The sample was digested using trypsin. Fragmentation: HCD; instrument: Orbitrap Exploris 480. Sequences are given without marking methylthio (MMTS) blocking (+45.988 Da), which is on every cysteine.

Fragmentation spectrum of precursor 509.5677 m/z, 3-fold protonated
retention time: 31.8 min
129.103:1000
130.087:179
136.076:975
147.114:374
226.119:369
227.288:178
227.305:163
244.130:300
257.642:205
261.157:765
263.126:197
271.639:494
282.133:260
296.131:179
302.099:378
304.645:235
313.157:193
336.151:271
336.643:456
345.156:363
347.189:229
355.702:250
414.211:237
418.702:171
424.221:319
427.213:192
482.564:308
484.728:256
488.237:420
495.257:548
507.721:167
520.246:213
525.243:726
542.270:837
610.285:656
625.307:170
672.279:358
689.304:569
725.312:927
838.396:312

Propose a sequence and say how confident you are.
QREQM[Oxidation]LDDAYNK [near certain]

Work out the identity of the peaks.
147.114	y1
261.157	y2
424.221	y3
495.257	y4
610.285	y5
725.312	y6
838.396	y7
414.211	b3
542.270	b4
271.639	b4(2+)
689.304	b5
345.156	b5(2+)
129.103	y1-H2O
130.087	y1-NH3
244.130	y2-NH3
525.243	b4-NH3
263.126	b4-NH3(2+)
625.307	b5-CH4SO
672.279	b5-NH3
336.151	b5-H2O(2+)
336.643	b5-NH3(2+)
507.721	b8-H2O(2+)
488.237	prec-CH4SO(3+)
302.099	DDA internal
136.076	immonium Y

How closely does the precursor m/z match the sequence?
The calculated m/z equals 509.5683; accordingly, the error equals -1.2 ppm.

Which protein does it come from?
Putative rRNA methyltransferase (AT9943_LOCUS16665, A0A7G2F2G4), residues 661 to 672 (other genes whose proteins hold it: 6).

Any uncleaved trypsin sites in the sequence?
Number missed: 1, directly after R2.

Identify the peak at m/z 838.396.
m/z 838.396 is assigned as y7, that is, the last 7 residues (LDDAYNK), charge 1+.